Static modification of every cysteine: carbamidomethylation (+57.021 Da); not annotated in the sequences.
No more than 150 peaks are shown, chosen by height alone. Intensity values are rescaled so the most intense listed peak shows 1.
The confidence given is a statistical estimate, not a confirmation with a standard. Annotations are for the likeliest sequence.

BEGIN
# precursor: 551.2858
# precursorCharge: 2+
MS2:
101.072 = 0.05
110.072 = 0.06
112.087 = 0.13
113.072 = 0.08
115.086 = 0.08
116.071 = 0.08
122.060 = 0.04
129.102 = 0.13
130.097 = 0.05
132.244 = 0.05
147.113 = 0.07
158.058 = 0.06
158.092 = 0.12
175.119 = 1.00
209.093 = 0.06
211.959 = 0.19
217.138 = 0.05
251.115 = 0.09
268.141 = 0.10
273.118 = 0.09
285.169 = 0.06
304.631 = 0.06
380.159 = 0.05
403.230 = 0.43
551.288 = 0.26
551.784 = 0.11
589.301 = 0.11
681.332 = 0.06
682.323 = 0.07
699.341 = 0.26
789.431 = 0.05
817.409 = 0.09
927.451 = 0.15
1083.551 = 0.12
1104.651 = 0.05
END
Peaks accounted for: y_1 = 175.119, y_3 = 403.230, y_5 = 589.301, y_7 = 817.409, b_2 = 285.169, b_6 = 699.341, b_8 = 927.451, y_1-NH3 = 158.092, y_2-NH3 = 273.118, y_4-NH3^2 = 251.115, b_2-NH3 = 268.141, b_6-H2O = 681.332, b_6-NH3 = 682.323, a_1 = 101.072, precursor^2 = 551.288, imm(R-NH3) = 112.087
Assignment: QREVADLDR
Match confidence: 0.98
Other candidates: n/a
Mods: none | Monoisotopic mass: 1100.5574 Da | Precursor error: -0.4 ppm | Explained intensity: 68% | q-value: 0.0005 | Source protein: Hypothetical outer membrane protein (H16_A2046, Q0KA25) | Organism: Cupriavidus necator | Neutral mass: 1100.557 Da

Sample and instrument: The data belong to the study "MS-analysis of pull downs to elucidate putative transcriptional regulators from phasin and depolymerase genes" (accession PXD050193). organism=Cupriavidus necator H16. The sample: strain: Re2058/pCB113 (derived from H16); material: promoter pull-down eluate from crude protein extract; medium: mineral salts medium with canola oil and urea; treatment: promoter DNA pull-down. The protease here was trypsin. Instrument | Q Exactive HF. Multiply charged fragments may be listed at their singly charged m/z, since the data were charge-deconvoluted.